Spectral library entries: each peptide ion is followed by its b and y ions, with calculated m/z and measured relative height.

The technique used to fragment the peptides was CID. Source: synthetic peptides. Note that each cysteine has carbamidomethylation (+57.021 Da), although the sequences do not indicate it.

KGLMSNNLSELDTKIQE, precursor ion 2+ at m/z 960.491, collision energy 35
389.20/5 y3,
430.25/5 b4,
517.30/8 y4,
618.35/38 y5,
631.32/5 b6,
702.35/8 y12^2+,
733.37/15 y6,
745.37/5 b7,
745.87/3 y13^2+,
766.39/10 b14^2+,
811.39/5 y14^2+,
822.93/92 b15^2+,
846.46/15 y7,
858.45/21 b8,
867.93/5 y15^2+,
886.96/100 b16^2+,
896.44/21 y16^2+,
945.48/10 b9,
975.50/5 y8,
1062.53/18 y9,
1074.52/23 b10,
1175.62/8 y10,
1187.61/31 b11,
1289.66/5 y11,
1302.64/74 b12,
1403.70/31 y12,
1490.73/8 y13,
1531.78/18 b14,
1644.86/10 b15

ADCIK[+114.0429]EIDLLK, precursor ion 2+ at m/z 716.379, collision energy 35
260.20/11 y2,
301.20/2 y5^2+,
347.10/27 b3,
373.28/24 y3,
460.19/9 b4,
486.79/4 y7^2+,
488.31/53 y4,
530.24/2 b8^2+,
543.33/6 y8^2+,
586.78/3 b9^2+,
601.39/31 y5,
623.35/95 y9^2+,
643.33/2 b10^2+,
680.86/11 y10^2+,
702.32/24 b5,
730.43/63 y6,
831.37/12 b6,
944.45/29 b7,
972.57/100 y7,
1059.48/21 b8,
1085.66/21 y8,
1172.56/16 b9,
1245.69/3 y9,
1285.65/35 b10

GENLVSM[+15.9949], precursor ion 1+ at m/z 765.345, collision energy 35
253.09/5 y2,
352.15/5 y3,
414.20/22 b4,
513.27/100 b5,
600.30/64 b6

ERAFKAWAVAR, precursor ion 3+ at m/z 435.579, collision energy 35
175.12/8 y1,
246.16/7 y2,
286.15/5 b2,
301.67/11 y5^2+,
316.68/1 b5^2+,
337.19/8 y6^2+,
345.22/37 y3,
352.20/22 b6^2+,
357.19/3 b3,
401.24/9 y7^2+,
416.26/100 y4,
445.24/8 b7^2+,
474.77/2 y8^2+,
480.76/9 b8^2+,
504.26/15 b4,
510.29/4 y9^2+,
530.29/10 b9^2+,
565.81/2 b10^2+,
588.34/2 y10^2+,
602.34/53 y5,
632.35/42 b5,
673.38/18 y6,
703.39/14 b6

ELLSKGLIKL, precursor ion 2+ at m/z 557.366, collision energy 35
243.13/19 b2,
260.20/26 y2,
356.22/3 b3,
371.23/3 b7^2+,
373.28/6 y3,
379.76/5 y7^2+,
427.77/2 b8^2+,
436.30/28 y8^2+,
443.25/23 b4,
486.36/3 y4,
491.82/100 b9^2+,
492.84/22 y9^2+,
543.39/18 y5,
628.37/4 b6,
671.48/9 y6,
741.45/12 b7,
758.51/34 y7,
854.53/32 b8,
871.60/30 y8,
982.63/3 b9

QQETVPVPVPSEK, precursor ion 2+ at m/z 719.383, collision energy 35
257.12/1 b2,
460.24/23 y4,
586.28/11 b5,
656.36/20 y6,
683.34/1 b6,
755.43/1 y7,
782.40/3 b7,
852.48/100 y8,
951.55/5 y9,
978.53/7 b9,
1052.60/4 y10,
1181.64/4 y11

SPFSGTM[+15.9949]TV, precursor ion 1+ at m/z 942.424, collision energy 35
332.16/9 b3,
366.17/11 y3,
419.19/9 b4,
467.22/16 y4,
476.21/21 b5,
524.24/21 y5,
577.26/49 b6,
611.27/86 y6,
724.30/49 b7,
758.34/100 y7,
825.34/79 b8,
855.39/16 y8

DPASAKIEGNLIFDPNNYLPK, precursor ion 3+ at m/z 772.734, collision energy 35
244.17/9 y2,
284.12/1 b3,
357.25/7 y3,
423.23/19 y7^2+,
442.19/3 b5,
480.74/6 y8^2+,
492.24/4 b10^2+,
520.31/4 y4,
548.79/27 b11^2+,
554.28/19 y9^2+,
570.29/3 b6,
605.33/34 b12^2+,
610.82/10 y10^2+,
634.36/3 y5,
667.36/7 y11^2+,
678.86/16 b13^2+,
683.37/26 b7,
724.38/6 y12^2+,
736.38/57 b14^2+,
748.40/19 y6,
784.90/3 b15^2+,
812.41/4 b8,
817.41/3 y14^2+,
841.92/1 b16^2+,
845.45/43 y7,
869.44/3 b9,
873.96/6 y15^2+,
898.94/4 b17^2+,
938.00/4 y16^2+,
960.48/43 y8,
973.52/6 y17^2+,
980.48/29 b18^2+,
983.48/7 b10,
1017.04/4 y18^2+,
1037.02/100 b19^2+,
1052.56/6 y19^2+,
1085.54/6 b20^2+,
1096.56/17 b11,
1107.55/59 y9,
1209.65/10 b12,
1220.63/6 y10,
1356.72/3 b13,
1471.74/3 b14